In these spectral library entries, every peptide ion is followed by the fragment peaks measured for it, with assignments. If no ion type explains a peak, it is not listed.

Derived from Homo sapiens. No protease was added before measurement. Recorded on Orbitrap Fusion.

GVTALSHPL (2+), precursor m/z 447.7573
110.071	443	immonium H
129.102	999	a2
157.097	243	b2
229.155	640	y2
240.135	156	b3-18
258.145	55	b3
311.172	91	b4-18
320.173	177	internal LSH-18
338.182	269	internal LSH
348.203	135	y3-18
366.214	141	y3
409.220	63	internal ALSH
453.246	167	y4
566.330	304	y5
637.370	185	y6
738.415	133	y7
Probability: 99%

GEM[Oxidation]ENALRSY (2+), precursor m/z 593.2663
159.077	138	a2
182.081	31	y1
187.072	190	b2
259.076	84	internal EM[Oxidation]-18
269.113	78	y2
277.086	136	internal EM[Oxidation]
316.096	50	b3-18
334.107	101	b3
425.215	358	y3
455.271	43	internal NALR
468.235	44	y8-64(2+)
500.229	30	y8(2+)
538.299	365	y4
561.266	165	prec-64(2+)
609.337	546	y5
706.356	97	y6-17
723.379	818	y6
834.413	222	y7-18
835.394	67	y7-17
852.423	999	y7
935.460	347	y8-64
999.458	103	y8
Probability: 99%

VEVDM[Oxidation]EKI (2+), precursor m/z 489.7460
102.054	253	immonium E
201.124	999	a2
211.108	38	b2-18
229.119	629	b2
240.135	358	internal EK-18
243.171	33	y2-17
258.146	60	internal EK
260.197	322	y2
263.070	157	internal DM[Oxidation]
277.086	56	internal M[Oxidation]E
317.147	37	y5-18(2+)
362.137	54	internal VDM[Oxidation]
389.240	46	y3
392.113	167	internal DM[Oxidation]E
472.277	72	y4-64
536.274	287	y4
587.305	189	y5-64
651.302	349	y5
686.373	579	y6-64
750.371	719	y6
815.415	339	y7-64
879.410	382	y7
Probability: 99%

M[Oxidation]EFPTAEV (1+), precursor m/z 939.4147
213.088	84	b2-64
229.119	102	y2-18
247.129	55	y2
249.091	93	a2
252.134	304	internal PTA-18
270.145	220	internal PTA
277.085	551	b2
284.124	43	internal TAE-18
300.156	32	y3-18
302.135	90	internal TAE
318.166	35	y3
328.167	32	internal FPT-18
346.176	73	internal FPT
360.156	398	b3-64
396.159	29	a3
399.187	527	internal PTAE
401.203	57	y4-18
419.214	35	y4
424.154	999	b3
498.256	114	y5-18
516.267	684	y5
604.247	32	b5-18
629.294	44	b6-64
663.336	118	y6
665.297	54	a6
675.278	40	b6-18
693.289	41	b6
Probability: 99%

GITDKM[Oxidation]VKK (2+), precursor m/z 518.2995
129.102	501	y1-18
130.086	145	y1-17
143.118	999	a2
147.113	192	y1
171.113	260	b2
244.130	49	internal DK
247.113	29	internal M[Oxidation]V
272.161	29	b3
275.208	83	y2
327.167	29	internal TDK-18
345.178	99	internal TDK
387.188	27	b4
433.245	205	y7(2+)
436.734	85	b8-17(2+)
457.315	72	y4-64
492.212	61	internal TDKM[Oxidation]
509.292	52	prec-18(2+)
515.284	32	b5
521.314	64	y4
585.410	136	y5-64
598.321	76	b6-64
649.412	141	y5
662.317	32	b6
697.388	88	b7-64
700.438	135	y6-64
761.390	97	b7
764.435	152	y6
801.484	745	y7-64
865.484	549	y7
Probability: 99%